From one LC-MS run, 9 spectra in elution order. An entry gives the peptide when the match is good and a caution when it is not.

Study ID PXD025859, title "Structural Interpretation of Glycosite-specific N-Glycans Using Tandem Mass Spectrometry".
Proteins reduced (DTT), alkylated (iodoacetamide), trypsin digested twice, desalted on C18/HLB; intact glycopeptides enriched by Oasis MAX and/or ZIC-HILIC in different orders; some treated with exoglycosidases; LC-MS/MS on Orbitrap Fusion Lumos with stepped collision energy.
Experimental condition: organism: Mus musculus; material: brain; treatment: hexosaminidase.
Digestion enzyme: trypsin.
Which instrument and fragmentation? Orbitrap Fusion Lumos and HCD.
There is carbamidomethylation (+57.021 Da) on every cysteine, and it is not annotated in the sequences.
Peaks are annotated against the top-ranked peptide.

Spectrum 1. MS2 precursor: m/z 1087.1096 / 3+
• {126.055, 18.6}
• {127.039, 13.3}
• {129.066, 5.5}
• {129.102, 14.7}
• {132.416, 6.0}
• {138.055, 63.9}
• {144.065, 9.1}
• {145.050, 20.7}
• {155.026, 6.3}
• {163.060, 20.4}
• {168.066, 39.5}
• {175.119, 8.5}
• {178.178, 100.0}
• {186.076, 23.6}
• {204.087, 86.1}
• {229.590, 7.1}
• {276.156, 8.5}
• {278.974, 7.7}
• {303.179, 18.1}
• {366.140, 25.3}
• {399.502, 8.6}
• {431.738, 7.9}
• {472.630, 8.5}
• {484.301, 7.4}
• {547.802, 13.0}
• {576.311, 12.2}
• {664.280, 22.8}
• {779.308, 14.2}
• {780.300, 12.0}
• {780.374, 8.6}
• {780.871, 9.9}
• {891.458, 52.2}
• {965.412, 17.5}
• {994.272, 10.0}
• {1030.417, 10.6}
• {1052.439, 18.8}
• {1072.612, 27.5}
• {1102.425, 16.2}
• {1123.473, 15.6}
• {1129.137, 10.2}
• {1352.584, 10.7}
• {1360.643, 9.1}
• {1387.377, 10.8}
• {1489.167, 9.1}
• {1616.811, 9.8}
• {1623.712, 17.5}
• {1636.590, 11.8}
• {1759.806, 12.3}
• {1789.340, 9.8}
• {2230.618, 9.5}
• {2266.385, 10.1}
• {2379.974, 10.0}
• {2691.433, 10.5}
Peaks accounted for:
| m/z | ion |
|---|---|
| 129.10 | y1-18 |
| 276.16 | y2 |
| 664.28 | y6 |
| 779.31 | y7 |
| 965.41 | y9 |
| 1052.44 | y10 |
| 1102.43 | b10 |
| 1123.47 | y11 |
| 1352.58 | y13 |
| 1623.71 | y16 |
| 1636.59 | b15 |
Candidates:
* TETSSN[Deamidated]HSQESGCETPSSTQASSVN[Deamidated]GTDDEK 55%
* TETSSNHSQ[Deamidated]ESGCETPSSTQASSVN[Deamidated]GTDDEK 25%

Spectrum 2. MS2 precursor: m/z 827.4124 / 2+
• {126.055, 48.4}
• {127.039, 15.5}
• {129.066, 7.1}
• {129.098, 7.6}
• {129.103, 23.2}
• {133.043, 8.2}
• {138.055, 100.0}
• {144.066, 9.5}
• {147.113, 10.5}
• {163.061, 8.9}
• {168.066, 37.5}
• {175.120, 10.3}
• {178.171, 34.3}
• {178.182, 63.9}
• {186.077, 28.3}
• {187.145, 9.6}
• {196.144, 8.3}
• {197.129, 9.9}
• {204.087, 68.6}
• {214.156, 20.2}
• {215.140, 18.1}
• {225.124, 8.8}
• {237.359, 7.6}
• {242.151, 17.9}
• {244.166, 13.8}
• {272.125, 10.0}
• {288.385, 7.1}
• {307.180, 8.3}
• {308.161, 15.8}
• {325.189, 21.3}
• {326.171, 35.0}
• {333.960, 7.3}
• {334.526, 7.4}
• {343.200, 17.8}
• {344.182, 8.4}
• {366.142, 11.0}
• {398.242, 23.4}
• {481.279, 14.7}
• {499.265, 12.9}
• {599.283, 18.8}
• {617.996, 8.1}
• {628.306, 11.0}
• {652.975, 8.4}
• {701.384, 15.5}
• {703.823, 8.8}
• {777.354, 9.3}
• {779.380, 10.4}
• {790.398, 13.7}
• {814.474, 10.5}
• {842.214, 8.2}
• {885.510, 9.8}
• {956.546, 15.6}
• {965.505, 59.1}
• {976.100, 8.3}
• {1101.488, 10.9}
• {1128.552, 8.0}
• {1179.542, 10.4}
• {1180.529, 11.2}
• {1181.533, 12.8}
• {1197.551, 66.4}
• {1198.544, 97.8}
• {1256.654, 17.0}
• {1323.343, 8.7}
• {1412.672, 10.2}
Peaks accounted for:
| m/z | ion |
|---|---|
| 129.10 | y1-18 |
| 147.11 | y1 |
| 214.16 | a2 |
| 225.12 | b2-17 |
| 242.15 | b2 |
| 325.19 | b3-18 |
| 326.17 | b3-17 |
| 343.20 | b3 |
| 499.27 | y4 |
| 628.31 | y5 |
| 1101.49 | y9 |
| 1180.53 | y10-18 |
| 1181.53 | y10-18 13C |
| 1198.54 | y10 |
| 1412.67 | y12 |
Candidates:
* QITIPSQEQ[Deamidated]EHSQK 40%
* QITIPSQ[Deamidated]EQEHSQK 40%
* QITIPSQEQEHSQK with an M+1 precursor 10%

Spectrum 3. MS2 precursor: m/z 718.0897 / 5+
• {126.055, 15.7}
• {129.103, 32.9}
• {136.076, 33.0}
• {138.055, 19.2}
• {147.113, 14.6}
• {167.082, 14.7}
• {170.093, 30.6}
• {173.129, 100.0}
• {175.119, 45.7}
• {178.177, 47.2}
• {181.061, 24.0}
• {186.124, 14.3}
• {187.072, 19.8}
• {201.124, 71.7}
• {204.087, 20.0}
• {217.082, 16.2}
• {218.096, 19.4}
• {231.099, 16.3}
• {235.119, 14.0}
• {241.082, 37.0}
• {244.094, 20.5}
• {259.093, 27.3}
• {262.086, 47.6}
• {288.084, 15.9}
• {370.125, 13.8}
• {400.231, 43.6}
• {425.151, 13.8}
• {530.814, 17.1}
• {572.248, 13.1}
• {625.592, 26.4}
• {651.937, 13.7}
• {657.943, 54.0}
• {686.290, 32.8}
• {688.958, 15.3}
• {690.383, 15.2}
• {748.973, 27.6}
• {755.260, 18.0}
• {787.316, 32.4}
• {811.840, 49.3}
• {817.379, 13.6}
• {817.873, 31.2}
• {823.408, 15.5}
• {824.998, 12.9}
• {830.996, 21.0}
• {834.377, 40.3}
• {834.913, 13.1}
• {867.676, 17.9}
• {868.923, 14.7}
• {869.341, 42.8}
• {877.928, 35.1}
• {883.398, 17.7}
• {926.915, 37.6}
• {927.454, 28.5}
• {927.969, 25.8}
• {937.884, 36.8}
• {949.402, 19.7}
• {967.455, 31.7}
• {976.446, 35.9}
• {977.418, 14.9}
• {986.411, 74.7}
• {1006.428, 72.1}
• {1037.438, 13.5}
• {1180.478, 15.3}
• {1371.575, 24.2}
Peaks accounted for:
| m/z | ion |
|---|---|
| 136.08 | imm. Y |
| 175.12 | y1 |
| 187.07 | internal GE |
| 217.08 | internal DT |
| 231.10 | internal EE-28 |
| 235.12 | internal PH |
| 241.08 | internal EE-18 |
| 244.09 | internal EN |
| 259.09 | internal EE |
| 262.09 | b2 |
| 288.08 | internal N[Deamidated]GD |
| 425.15 | b3 |
| 572.25 | y9^2+ |
| 625.59 | y18^3+ |
| 657.94 | y19^3+ |
| 686.29 | y13^2+ |
| 748.97 | y22^3+ |
| 787.32 | y23^3+ |
| 811.84 | y16^2+ |
| 831.00 | y24^3+ |
| 834.38 | y6 |
| 937.88 | y18^2+ |
| 949.40 | y7 |
| 986.41 | y19^2+ |
| 1006.43 | y8 |
| 1180.48 | y23^2+ |
| 1371.58 | y13 |
Candidates:
* NM[Oxidation]YSGGENVQMN[Deamidated]GDTPHDGGHGGGGHGDCEELQR 85%
Calculated mass: 3585.3964 Da; Share of listed intensity explained: 47%

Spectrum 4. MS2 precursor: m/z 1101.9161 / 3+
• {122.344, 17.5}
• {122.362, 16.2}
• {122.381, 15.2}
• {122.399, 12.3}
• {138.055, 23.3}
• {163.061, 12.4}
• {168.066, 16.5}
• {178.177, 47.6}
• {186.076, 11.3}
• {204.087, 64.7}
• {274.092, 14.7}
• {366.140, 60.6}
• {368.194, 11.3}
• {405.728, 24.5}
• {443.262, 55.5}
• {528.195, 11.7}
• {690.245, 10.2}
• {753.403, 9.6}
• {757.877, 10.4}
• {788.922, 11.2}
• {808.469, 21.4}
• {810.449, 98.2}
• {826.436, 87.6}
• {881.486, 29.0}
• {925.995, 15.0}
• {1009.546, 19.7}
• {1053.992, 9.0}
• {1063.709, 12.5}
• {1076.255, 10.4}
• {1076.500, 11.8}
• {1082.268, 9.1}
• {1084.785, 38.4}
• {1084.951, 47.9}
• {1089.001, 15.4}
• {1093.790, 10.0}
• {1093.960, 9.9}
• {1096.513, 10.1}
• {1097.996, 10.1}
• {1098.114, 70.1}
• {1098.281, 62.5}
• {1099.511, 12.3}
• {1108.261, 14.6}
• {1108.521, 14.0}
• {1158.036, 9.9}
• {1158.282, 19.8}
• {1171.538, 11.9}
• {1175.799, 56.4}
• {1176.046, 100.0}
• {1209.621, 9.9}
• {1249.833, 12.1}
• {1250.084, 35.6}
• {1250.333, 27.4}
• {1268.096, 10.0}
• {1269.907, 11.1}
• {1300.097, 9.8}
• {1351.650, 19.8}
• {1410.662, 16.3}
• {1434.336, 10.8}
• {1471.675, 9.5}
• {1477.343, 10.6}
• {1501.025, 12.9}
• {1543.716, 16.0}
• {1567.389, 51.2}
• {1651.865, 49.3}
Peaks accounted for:
| m/z | ion |
|---|---|
| 368.19 | y7-18^2+ |
| 753.40 | y7 |
| 826.44 | b8 |
| 1651.87 | b16 |
Candidates:
* ALPTLLGCLNGDAAQRSWAAAILGEAGAHLER with an M+1 precursor 40%

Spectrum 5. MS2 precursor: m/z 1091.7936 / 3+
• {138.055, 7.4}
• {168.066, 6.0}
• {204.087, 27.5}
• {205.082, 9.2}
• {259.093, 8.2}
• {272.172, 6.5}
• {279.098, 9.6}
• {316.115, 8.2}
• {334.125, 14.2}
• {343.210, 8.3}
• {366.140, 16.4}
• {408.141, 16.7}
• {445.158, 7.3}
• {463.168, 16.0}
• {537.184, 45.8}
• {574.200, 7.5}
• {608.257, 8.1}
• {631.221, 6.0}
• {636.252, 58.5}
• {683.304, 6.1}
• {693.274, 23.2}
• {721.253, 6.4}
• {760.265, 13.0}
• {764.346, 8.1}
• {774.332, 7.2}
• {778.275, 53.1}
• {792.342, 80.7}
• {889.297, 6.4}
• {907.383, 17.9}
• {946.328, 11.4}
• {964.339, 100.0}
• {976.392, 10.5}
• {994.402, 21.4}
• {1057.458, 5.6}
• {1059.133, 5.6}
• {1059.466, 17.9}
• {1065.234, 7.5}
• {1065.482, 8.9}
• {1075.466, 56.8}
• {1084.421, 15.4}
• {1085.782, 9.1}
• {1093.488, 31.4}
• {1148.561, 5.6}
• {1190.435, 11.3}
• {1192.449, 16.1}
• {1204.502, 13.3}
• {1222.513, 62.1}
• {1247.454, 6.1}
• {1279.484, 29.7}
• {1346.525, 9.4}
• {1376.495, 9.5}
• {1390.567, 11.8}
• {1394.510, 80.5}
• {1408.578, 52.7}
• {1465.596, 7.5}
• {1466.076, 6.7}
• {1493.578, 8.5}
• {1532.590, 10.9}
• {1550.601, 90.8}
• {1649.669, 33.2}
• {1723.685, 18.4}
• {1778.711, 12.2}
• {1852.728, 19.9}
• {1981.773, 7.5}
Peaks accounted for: no ion series assigned
Candidates: unassigned

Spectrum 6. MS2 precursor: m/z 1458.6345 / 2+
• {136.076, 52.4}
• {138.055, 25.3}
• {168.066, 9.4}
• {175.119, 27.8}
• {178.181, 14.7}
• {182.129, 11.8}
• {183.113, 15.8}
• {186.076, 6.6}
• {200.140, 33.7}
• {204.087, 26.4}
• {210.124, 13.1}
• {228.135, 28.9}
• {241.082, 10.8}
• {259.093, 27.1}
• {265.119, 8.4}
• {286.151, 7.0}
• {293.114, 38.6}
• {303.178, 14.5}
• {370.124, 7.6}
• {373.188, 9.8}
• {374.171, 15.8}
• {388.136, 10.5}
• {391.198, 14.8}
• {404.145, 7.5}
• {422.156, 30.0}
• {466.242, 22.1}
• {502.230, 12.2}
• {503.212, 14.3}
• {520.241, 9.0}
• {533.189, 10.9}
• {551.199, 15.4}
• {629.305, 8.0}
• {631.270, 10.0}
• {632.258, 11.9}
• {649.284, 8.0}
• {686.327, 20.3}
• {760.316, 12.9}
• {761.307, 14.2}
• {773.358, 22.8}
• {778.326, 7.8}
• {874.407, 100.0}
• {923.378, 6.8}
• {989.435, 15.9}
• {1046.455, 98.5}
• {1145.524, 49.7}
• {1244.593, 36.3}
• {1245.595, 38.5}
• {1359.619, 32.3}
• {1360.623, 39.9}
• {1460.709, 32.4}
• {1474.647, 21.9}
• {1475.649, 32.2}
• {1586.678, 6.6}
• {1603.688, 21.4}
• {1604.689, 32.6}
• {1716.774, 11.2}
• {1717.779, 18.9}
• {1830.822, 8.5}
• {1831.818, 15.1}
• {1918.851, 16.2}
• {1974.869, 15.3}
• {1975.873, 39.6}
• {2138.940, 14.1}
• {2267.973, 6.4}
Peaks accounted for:
| m/z | ion |
|---|---|
| 136.08 | imm. Y |
| 175.12 | y1 |
| 200.14 | a2 |
| 210.12 | b2-18 |
| 228.14 | b2 |
| 241.08 | internal EE-18 |
| 259.09 | internal EE |
| 265.12 | internal YE-28 |
| 286.15 | y2-17 |
| 293.11 | internal YE |
| 303.18 | y2 |
| 370.12 | internal EEE-18 |
| 373.19 | b3-18 |
| 374.17 | b3-17 |
| 388.14 | internal EEE |
| 391.20 | b3 |
| 404.15 | internal YEE-18 |
| 422.16 | internal YEE |
| 466.24 | y3 |
| 502.23 | b4-18 |
| 503.21 | b4-17 |
| 520.24 | b4 |
| 551.20 | internal YEEE |
| 629.31 | y4 |
| 631.27 | b5-18 |
| 632.26 | b5-17 |
| 649.28 | b5 |
| 686.33 | y5 |
| 760.32 | b6-18 |
| 761.31 | b6-17 |
| 773.36 | y6 |
| 778.33 | b6 |
| 874.41 | y7 |
| 923.38 | b7-18 |
| 989.44 | y8 |
| 1046.46 | y9 |
| 1145.52 | y10 |
| 1244.59 | y11 |
| 1245.60 | y11 13C |
| 1359.62 | y12 |
| 1360.62 | y12 13C |
| 1474.65 | y13 |
| 1475.65 | y13 13C |
| 1603.69 | y14 |
| 1604.69 | y14 13C |
| 1716.77 | y15 |
| 1717.78 | y15 13C |
| 2267.97 | y20 |
Candidates:
* QVYEEEYGSN[Deamidated]LEDDVVGDTSGYYQR 80%
* QVYEEEYGSNLEDDVVGDTSGYYQR with an M+1 precursor 15%

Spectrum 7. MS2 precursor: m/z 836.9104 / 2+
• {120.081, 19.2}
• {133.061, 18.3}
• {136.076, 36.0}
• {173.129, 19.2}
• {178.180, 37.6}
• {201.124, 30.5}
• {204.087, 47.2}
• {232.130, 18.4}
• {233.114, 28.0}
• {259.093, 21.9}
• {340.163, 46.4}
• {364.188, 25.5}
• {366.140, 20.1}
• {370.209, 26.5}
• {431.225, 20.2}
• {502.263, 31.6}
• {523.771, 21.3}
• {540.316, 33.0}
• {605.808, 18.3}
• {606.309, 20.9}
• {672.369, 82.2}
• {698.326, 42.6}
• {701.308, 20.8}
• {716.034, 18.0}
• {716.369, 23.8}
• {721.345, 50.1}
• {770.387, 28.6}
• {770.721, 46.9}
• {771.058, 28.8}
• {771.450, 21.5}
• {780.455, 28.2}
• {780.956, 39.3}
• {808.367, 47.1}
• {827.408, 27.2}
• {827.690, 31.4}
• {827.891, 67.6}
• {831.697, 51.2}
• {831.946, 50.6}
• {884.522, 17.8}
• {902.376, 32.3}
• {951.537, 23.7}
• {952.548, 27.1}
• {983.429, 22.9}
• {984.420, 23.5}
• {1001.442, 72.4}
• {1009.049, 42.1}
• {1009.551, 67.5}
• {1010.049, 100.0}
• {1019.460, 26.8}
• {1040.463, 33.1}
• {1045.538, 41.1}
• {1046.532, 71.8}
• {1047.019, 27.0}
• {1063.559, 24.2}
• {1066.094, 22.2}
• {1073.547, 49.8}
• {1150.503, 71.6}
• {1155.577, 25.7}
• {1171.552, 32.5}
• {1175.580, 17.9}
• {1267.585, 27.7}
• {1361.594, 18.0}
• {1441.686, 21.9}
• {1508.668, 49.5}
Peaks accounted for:
| m/z | ion |
|---|---|
| 133.06 | y1 |
| 232.13 | y2 |
| 370.21 | internal GLAQ |
| 431.23 | y4 |
| 502.26 | y5 |
| 672.37 | y7 |
| 884.52 | y9 |
| 902.38 | b8 |
| 983.43 | b9-18 |
| 984.42 | b9-17 |
| 1001.44 | b9 |
| 1040.46 | b10-18 |
| 1171.55 | b11 |
| 1441.69 | b14 |
Candidates:
* NEEDATELVGLAQAVN 90%
Calculated mass: 1671.7952 Da; Share of listed intensity explained: 20%; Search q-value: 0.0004; Termini: one end was not made by the enzyme

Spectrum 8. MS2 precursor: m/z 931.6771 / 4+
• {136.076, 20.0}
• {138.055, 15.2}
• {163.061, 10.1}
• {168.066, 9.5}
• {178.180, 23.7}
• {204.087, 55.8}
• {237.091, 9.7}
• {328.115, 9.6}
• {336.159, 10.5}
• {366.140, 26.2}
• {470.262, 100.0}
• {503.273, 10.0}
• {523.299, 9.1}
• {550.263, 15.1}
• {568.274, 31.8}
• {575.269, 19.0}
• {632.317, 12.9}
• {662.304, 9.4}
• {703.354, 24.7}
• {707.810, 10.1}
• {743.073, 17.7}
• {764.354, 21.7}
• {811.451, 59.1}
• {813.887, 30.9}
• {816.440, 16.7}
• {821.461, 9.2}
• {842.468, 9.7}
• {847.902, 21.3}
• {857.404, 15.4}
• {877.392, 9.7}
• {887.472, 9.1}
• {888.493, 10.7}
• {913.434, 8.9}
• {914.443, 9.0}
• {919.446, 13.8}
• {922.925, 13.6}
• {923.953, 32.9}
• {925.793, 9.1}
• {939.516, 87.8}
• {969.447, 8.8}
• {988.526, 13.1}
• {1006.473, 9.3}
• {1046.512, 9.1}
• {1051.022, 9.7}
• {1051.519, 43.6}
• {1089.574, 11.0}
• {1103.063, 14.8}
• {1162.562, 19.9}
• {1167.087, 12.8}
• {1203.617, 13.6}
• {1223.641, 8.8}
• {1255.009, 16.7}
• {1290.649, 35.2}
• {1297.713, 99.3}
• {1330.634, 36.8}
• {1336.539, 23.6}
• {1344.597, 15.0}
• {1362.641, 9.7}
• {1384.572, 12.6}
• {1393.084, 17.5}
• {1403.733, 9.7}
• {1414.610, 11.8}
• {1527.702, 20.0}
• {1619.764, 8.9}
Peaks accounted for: no ion series assigned
Candidates: not identified

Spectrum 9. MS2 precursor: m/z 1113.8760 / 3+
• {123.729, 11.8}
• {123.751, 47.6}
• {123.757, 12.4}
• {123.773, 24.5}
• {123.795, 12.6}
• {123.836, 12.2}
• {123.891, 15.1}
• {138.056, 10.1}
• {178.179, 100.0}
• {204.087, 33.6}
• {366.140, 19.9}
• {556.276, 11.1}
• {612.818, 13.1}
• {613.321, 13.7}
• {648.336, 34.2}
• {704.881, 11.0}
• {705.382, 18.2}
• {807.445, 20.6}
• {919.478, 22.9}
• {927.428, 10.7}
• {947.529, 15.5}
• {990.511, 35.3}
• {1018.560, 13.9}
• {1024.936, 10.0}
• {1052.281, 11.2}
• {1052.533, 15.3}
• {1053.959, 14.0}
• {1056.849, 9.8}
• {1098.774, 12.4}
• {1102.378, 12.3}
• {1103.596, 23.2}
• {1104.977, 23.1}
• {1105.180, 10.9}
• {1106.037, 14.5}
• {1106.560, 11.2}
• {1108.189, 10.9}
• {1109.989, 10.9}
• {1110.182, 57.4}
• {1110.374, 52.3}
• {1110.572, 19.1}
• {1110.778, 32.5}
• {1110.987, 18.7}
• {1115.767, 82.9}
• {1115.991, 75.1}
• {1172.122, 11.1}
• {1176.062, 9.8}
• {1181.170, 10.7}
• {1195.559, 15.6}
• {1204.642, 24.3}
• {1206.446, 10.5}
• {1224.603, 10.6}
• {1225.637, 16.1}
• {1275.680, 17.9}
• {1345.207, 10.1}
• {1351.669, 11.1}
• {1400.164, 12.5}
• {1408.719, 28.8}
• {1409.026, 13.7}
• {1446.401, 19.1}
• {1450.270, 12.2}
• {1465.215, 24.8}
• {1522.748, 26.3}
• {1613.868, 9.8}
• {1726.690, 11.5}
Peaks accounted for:
| m/z | ion |
|---|---|
| 807.45 | y16^2+ |
| 919.48 | y9 |
| 927.43 | b18-98^2+ |
| 990.51 | y10 |
| 1103.60 | y11 |
| 1108.19 | precursor-17^3+ |
| 1109.99 | b21-18^2+ |
| 1204.64 | y12 |
| 1275.68 | y13 |
| 1613.87 | y16 |
| 1726.69 | b16 |
Candidates:
* HLSNVS[Phospho]STGSIDM[Oxidation]VDSPQLATLADEVSASLAK 20%
* HLS[Phospho]NVSSTGSIDM[Oxidation]VDSPQLATLADEVSASLAK 15%
* HLSNVSS[Phospho]TGSIDM[Oxidation]VDSPQLATLADEVSASLAK 10%
* HLSNVSSTGS[Phospho]IDM[Oxidation]VDSPQLATLADEVSASLAK 5%